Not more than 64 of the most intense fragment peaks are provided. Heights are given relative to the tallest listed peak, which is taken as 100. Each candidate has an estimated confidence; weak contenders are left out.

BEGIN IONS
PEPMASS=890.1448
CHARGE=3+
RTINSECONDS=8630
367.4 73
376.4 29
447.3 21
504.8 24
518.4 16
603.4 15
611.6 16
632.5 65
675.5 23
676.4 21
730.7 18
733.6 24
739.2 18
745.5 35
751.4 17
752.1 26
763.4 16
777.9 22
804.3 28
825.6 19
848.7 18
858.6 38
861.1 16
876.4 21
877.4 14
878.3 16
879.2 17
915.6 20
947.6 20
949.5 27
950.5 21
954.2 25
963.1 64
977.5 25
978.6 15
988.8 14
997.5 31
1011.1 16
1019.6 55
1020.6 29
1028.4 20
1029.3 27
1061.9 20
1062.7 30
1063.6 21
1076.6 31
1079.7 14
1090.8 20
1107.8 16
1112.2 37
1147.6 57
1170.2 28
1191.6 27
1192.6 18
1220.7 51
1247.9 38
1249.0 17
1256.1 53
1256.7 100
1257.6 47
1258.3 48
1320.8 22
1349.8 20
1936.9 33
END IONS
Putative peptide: [TMT6plex]-TSEESWIEQQMLEDK[TMT6plex]K[TMT6plex] [almost certain, 99%]
Modifications: a TMT 6/10/11-plex tag on the N-terminus, a TMT 6/10/11-plex tag on K15 and a TMT 6/10/11-plex tag on K16
Formula: C108[13C]12H193N24[15N]3O38S
Calculated mass: 2667.4034 Da
Mass error: +3.4 ppm
Share of listed intensity explained: 28%
Bond coverage: 14 of 15
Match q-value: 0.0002
Protein: OTU domain-containing protein 5 (OTUD5, Q96G74)
Protein positions: 371-386
Species: Homo sapiens
Assignments: y2++ at 367.4 | y1 at 376.4 | y6++ at 611.6 | y7++ at 675.5 | y2 at 733.6 | y14+++ at 751.4 | b5 at 763.4 | y9++ at 804.3 | y3 at 848.7 | b6 at 949.5 | b6 iso1 at 950.5 | y4 at 977.5 | y4 iso1 at 978.6 | y12++ at 997.5 | y13++ at 1061.9 | b7 at 1062.7 | b7 iso1 at 1063.6 | y5 at 1090.8 | b8 at 1191.6 | b8 iso1 at 1192.6 | y7 at 1349.8

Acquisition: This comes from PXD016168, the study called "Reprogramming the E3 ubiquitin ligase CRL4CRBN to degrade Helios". Organism of origin: Homo sapiens. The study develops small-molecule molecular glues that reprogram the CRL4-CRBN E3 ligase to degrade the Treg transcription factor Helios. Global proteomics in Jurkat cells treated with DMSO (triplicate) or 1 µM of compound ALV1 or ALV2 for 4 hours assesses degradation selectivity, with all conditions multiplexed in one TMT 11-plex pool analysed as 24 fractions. Sample details: run type: fraction series; strain: Jurkat; material: cells; health: T-cell acute lymphoblastic leukemia cell line; time: 4 hours; tmt channels: vehicle (DMSO) x3, ALV1 1 µM, ALV2 1 µM; fraction: 17. The digesting enzyme was trypsin. Instrument: Orbitrap Fusion Lumos (fragmentation by CID). Fragment masses are of low resolution, good to about 0.5 m/z.